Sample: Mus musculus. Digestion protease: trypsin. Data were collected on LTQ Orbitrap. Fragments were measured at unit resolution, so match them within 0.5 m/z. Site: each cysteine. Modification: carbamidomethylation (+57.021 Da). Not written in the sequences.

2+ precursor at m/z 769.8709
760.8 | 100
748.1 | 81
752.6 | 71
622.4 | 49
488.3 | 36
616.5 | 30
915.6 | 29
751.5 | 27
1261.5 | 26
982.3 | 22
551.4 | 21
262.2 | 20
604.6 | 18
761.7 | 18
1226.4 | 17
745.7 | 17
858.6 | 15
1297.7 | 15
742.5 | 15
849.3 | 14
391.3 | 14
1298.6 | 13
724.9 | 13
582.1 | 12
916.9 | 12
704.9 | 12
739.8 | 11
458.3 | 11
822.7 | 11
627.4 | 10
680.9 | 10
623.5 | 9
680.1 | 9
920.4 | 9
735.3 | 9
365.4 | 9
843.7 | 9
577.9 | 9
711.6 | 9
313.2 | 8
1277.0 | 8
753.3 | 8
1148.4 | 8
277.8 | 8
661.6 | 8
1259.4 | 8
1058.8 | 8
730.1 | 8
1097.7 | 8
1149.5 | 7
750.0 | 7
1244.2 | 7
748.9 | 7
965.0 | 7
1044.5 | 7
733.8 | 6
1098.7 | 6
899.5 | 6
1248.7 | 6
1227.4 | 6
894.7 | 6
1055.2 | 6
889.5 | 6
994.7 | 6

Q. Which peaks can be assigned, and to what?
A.
391.3: y3 +LPR[Label:13C(6)]
551.4: y4 +C
622.4: y5 +A
735.3: y6 +I
822.7: y7 +S
982.3: y8 +C
1097.7: y9 +D
1226.4: y10 +E
1297.7: y11 +A
313.2: b3 +LQA
1148.4: b10
1261.5: b11 +L
899.5: b8-18
889.5: a8
760.8: parent-18^2
623.5: y5 iso1
1098.7: y9 iso1
1149.5: b10 iso1
1227.4: y10 iso1
1298.6: y11 iso1

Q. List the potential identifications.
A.
#1 LQAEDCSIACLPR[Label:13C(6)]	0.99